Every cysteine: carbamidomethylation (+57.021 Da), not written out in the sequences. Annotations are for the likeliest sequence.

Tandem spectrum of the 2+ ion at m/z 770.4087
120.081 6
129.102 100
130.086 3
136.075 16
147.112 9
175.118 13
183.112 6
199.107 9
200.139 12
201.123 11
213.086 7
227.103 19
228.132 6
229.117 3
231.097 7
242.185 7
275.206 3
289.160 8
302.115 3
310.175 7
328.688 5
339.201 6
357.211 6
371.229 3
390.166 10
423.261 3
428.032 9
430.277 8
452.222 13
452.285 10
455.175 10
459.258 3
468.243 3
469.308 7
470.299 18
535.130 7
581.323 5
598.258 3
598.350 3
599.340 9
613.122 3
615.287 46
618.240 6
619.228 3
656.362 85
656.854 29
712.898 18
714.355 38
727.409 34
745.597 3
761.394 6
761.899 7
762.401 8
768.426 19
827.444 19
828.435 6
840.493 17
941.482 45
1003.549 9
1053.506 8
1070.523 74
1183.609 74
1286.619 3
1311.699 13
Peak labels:
- Imm-Y, 136.075
- y1, 175.118
- internal-NL-CO, 200.139
- a2, 201.123
- internal-NL, 228.132
- b2, 229.117
- internal-LK, 242.185
- y2, 289.160
- b3-H2O, 339.201
- b3, 357.211
- internal-KLE, 371.229
- y3, 452.222
- b4-H2O, 452.285
- b4, 470.299
- b5-H2O, 581.323
- y4-NH3, 598.258
- b5, 599.340
- y4, 615.287
- y10++, 656.362
- y11++, 712.898
- y5, 714.355
- precursor-H2O++, 761.394
- precursor-NH3++, 761.899
- precursor-NH3++ M+1, 762.401
- y6, 827.444
- y7, 941.482
- y8-NH3, 1053.506
- y8, 1070.523
- y9, 1183.609
- y10, 1311.699
Peptide candidates:
#1 N[Deamidated]LKLENLVYYNR | 99%
PTMs: deamidation on N1
Calculated monoisotopic mass: 1538.8093 Da
Precursor mass error: -4.2 ppm
Matched intensity: 61%
Source protein: CaM kinase-like vesicle-associated protein (CAMKV, Q8NCB2)
Location: 145-156
Observed mass: 1538.803 Da
Residues the ladder does not order: none

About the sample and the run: Species of origin: Homo sapiens. Proteolytic enzyme: trypsin. Fragmentation = HCD.